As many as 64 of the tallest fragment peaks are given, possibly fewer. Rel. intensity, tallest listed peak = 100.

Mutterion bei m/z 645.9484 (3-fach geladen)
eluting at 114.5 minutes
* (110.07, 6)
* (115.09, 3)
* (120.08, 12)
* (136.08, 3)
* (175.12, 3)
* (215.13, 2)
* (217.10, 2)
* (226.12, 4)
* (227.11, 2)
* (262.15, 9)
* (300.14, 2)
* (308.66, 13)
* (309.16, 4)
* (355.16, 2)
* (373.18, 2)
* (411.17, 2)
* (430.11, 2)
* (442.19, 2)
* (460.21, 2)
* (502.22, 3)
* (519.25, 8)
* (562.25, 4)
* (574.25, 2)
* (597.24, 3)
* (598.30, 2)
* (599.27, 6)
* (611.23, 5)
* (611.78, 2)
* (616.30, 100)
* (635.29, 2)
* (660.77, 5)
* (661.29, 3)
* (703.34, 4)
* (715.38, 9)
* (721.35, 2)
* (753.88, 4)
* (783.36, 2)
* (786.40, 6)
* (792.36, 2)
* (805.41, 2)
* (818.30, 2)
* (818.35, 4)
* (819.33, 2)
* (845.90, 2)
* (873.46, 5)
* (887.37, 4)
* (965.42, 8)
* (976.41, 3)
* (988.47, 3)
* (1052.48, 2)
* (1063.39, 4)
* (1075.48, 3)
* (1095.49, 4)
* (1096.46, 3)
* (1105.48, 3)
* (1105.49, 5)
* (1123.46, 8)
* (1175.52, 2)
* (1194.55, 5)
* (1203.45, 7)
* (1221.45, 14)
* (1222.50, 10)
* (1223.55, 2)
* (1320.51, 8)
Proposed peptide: FDS[Phospho]FRSQDSAVPQESR
Certainty: 90%
Also possible: FDSFRS[Phospho]QDSAVPQESR 5%
The fragments leave the site open.
Mods: phosphorylation on S3
Explained intensity: 72%
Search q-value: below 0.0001
Marked peaks, assuming the first:
* (110.07, 6) "none"
* (115.09, 3) "none"
* (120.08, 12) "immonium F"
* (136.08, 3) "none"
* (175.12, 3) "y1"
* (215.13, 2) "none"
* (217.10, 2) "none"
* (226.12, 4) "int. PQ"
* (227.11, 2) "none"
* (262.15, 9) "y2"
* (300.14, 2) "y5-NH3 2+"
* (308.66, 13) "y5 2+"
* (309.16, 4) "none"
* (355.16, 2) "none"
* (373.18, 2) "y3-H2O"
* (411.17, 2) "none"
* (430.11, 2) "b3"
* (442.19, 2) "int. PQES"
* (460.21, 2) "none"
* (502.22, 3) "y4-NH3"
* (519.25, 8) "y4"
* (562.25, 4) "b10-H3PO4 2+"
* (574.25, 2) "none"
* (597.24, 3) "none"
* (598.30, 2) "y5-H2O"
* (599.27, 6) "y5-NH3"
* (611.23, 5) "b10 2+"
* (611.78, 2) "b11-H3PO4 2+"
* (616.30, 100) "y5"
* (635.29, 2) "b5-H3PO4"
* (660.77, 5) "b11 2+"
* (661.29, 3) "none"
* (703.34, 4) "none"
* (715.38, 9) "y6"
* (721.35, 2) "none"
* (753.88, 4) "y13 2+"
* (783.36, 2) "none"
* (786.40, 6) "y7"
* (792.36, 2) "none"
* (805.41, 2) "none"
* (818.30, 2) "none"
* (818.35, 4) "none"
* (819.33, 2) "none"
* (845.90, 2) "y15-H3PO4 2+"
* (873.46, 5) "y8"
* (887.37, 4) "none"
* (965.42, 8) "b8-H3PO4"
* (976.41, 3) "none"
* (988.47, 3) "y9"
* (1052.48, 2) "none"
* (1063.39, 4) "b8"
* (1075.48, 3) "none"
* (1095.49, 4) "none"
* (1096.46, 3) "none"
* (1105.48, 3) "none"
* (1105.49, 5) "none"
* (1123.46, 8) "b10-H3PO4"
* (1175.52, 2) "none"
* (1194.55, 5) "none"
* (1203.45, 7) "b10-H2O"
* (1221.45, 14) "b10"
* (1222.50, 10) "none"
* (1223.55, 2) "none"
* (1320.51, 8) "b11"

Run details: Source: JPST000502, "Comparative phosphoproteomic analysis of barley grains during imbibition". The sample: organism: Hordeum vulgare; strain: Golden Promise; material: embryo; extract: phosphopeptide enrichment (HAMMOC, titania). Peptides were produced with trypsin as the protease. Instrument = TripleTOF 5600.